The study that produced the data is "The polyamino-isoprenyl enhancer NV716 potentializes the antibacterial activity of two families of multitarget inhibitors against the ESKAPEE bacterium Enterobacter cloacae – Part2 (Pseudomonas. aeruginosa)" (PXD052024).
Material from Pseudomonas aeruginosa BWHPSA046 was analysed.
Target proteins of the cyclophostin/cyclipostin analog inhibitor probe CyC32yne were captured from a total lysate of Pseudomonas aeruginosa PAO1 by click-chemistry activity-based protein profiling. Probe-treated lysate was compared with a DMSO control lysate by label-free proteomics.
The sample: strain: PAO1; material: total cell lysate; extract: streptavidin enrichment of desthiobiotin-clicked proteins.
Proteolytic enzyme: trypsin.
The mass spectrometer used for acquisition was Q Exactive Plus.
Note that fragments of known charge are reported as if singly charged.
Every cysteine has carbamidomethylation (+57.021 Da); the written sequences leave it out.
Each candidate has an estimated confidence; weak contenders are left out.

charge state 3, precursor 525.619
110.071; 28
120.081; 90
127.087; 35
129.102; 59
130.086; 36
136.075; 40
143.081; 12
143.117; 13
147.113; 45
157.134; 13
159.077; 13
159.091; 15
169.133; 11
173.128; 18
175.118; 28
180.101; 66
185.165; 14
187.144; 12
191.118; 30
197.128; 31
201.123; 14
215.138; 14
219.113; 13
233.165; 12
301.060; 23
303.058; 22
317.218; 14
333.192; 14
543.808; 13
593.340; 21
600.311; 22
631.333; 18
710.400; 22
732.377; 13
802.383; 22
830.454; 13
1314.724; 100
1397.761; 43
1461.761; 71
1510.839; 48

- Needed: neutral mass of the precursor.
  1573.835 Da, from (m/z − 1.00728) × 3.

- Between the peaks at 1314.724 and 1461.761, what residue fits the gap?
  A difference of 147.037 is observed; it matches methionine (M) with oxidation, residue mass 147.035.

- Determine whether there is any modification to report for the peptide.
  Yes, the peptide is modified: oxidation on M2.

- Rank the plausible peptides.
  1. LM[+15.9949]EVIREELEAVK (99%)

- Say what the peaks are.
  1314.72 [y11] | 1461.76 [y12] | 129.10 [y1-H2O] | 147.11 [y1] | 1397.76 [y12-CH4SO] | 130.09 [y1-NH3] | 197.13 [b2-CH4SO] | 593.34 [y10^2] | 317.22 [y3] | 543.81 [y9^2]

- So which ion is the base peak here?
  mz=1314.724; ion=y11; description=the last 11 residues (EVIREELEAVK), charge 1+

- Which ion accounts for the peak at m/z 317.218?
  The ion y3 accounts for m/z 317.218: the last 3 residues (AVK), charge 1+.

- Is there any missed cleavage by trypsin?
  1, on the C-terminal side of R6.